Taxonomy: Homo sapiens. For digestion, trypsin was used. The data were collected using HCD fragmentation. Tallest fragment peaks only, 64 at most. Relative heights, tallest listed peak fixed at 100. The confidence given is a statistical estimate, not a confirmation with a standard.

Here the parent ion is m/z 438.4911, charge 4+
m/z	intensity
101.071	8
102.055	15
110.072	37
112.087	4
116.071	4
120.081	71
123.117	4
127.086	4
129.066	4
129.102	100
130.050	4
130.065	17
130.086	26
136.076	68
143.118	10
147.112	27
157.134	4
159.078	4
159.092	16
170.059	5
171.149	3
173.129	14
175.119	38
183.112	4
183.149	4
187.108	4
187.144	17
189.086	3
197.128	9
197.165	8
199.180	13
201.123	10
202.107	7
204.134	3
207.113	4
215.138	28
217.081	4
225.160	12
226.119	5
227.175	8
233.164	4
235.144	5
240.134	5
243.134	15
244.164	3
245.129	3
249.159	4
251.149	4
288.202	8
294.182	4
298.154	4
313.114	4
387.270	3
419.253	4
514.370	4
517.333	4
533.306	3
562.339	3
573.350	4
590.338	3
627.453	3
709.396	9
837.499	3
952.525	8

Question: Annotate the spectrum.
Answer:
102.055 → immonium E
120.081 → immonium F
129.102 → y(1)-H2O
130.086 → y(1)-NH3
147.112 → y(1)
159.092 → immonium W
215.138 → a(2)
243.134 → b(2)
419.253 → y(6)^2
533.306 → y(8)^2
562.339 → y(4)
709.396 → y(5)
837.499 → y(6)
952.525 → y(7)

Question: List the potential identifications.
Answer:
  IENSELLDKFTWKK (prob. 0.99)

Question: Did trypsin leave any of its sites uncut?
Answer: No cut occurred after K9 and K13, so the count is 2.

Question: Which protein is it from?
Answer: Zinc finger CCCH-type antiviral protein 1 (ZC3HAV1, Q7Z2W4), residues 762 to 775.